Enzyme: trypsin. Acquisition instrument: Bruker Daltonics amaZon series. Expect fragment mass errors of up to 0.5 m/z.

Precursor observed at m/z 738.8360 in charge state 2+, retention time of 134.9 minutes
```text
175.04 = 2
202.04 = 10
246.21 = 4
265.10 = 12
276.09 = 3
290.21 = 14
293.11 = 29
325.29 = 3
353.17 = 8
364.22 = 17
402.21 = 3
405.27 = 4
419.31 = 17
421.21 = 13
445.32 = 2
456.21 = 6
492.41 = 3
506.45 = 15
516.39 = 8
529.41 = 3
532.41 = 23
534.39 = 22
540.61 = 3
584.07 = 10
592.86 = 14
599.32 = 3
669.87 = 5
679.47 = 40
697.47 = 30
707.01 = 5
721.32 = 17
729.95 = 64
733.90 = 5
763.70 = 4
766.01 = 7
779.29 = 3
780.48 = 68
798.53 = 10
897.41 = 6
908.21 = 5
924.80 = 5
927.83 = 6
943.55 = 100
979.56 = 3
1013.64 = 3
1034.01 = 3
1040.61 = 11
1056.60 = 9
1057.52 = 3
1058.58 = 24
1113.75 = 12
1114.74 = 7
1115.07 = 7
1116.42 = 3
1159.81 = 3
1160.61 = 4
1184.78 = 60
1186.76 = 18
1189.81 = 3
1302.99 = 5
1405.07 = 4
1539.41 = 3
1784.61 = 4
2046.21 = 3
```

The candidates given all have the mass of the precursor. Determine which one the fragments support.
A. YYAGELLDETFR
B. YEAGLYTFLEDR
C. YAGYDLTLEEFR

Option B: YEAGLYTFLEDR.

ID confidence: 0.99
Peak assignments:
| m/z | ion |
|---|---|
| 290.21 | y2 |
| 419.31 | y3 |
| 532.41 | y4 |
| 679.47 | y5 |
| 780.48 | y6 |
| 943.55 | y7 |
| 1056.60 | y8 |
| 1113.75 | y9 |
| 1184.78 | y10 |
| 592.86 | y10++ |
| 293.11 | b2 |
| 364.22 | b3 |
| 421.21 | b4 |
| 534.39 | b5 |
| 697.47 | b6 |
| 798.53 | b7 |
| 1058.58 | b9 |
| 402.21 | y3-NH3 |
| 584.07 | y10-H2O++ |
| 516.39 | b5-H2O |
| 1040.61 | b9-H2O |
| 265.10 | a2 |
| 506.45 | a5 |
| 729.95 | parent-H2O++ |
| 1057.52 | y8 iso1 |
| 1114.74 | y9 iso1 |